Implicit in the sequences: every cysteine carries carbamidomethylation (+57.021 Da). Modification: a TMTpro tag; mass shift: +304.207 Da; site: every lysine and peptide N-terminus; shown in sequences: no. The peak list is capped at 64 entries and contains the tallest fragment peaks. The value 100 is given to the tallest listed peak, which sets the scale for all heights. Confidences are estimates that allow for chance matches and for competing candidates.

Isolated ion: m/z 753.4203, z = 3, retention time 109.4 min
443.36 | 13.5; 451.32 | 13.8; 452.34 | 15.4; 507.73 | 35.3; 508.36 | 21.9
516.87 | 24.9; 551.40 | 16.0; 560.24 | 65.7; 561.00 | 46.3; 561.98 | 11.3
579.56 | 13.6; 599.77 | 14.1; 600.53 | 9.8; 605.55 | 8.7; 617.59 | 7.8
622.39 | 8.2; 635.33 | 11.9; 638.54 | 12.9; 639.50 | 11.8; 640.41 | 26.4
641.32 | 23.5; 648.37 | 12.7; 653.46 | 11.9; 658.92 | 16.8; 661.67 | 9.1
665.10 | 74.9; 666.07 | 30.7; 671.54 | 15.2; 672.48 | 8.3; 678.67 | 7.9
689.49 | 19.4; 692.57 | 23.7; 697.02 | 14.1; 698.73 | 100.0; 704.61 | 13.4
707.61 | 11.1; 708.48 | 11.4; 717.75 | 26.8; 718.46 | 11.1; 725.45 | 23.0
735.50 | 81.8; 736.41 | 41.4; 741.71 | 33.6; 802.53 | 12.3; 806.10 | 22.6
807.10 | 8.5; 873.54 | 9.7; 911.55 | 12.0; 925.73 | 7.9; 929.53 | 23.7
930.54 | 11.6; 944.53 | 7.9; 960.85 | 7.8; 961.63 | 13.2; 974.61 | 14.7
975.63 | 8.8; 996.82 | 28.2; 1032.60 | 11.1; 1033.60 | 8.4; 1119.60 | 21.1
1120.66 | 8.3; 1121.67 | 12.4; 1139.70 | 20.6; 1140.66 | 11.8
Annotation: y6 = 551.40; y7 = 648.37; y10 = 929.53; y12 = 1139.70; b4 = 671.54; b5 = 802.53; b7 = 1032.60; b8 = 1119.60; b13^2 = 806.10; b16^2 = 925.73; b17^2 = 960.85; b18^2 = 996.82; b4-18 = 653.46; b4 13C = 672.48; y10 13C = 930.54; b7 13C = 1033.60; b8 13C = 1120.66; y12 13C = 1140.66
Likeliest peptide: GPLVMTESPLPALPAAAATF, 0.90
Modifications: only the fixed ones; Elemental formula: C98[13C]7H169N21[15N]2O29S; Error: +1.7 ppm; Backbone bonds with an ion: 10 of 19; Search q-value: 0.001; Protein's organism: Homo sapiens; Measured neutral mass: 2257.239 Da

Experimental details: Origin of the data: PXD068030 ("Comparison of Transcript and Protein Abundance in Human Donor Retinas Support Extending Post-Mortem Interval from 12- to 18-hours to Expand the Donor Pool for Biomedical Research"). Species: Homo sapiens. Sample details: material: retina (macular punch inferior to fovea); mixed in multiplex: post-mortem interval 12 h and 18 h, 7 donors; fraction: high pH fraction 29% acetonitrile. The peptides come from proteins digested with trypsin. Data were collected with CID fragmentation on Orbitrap Eclipse. Fragment m/z values are accurate only to about 0.5.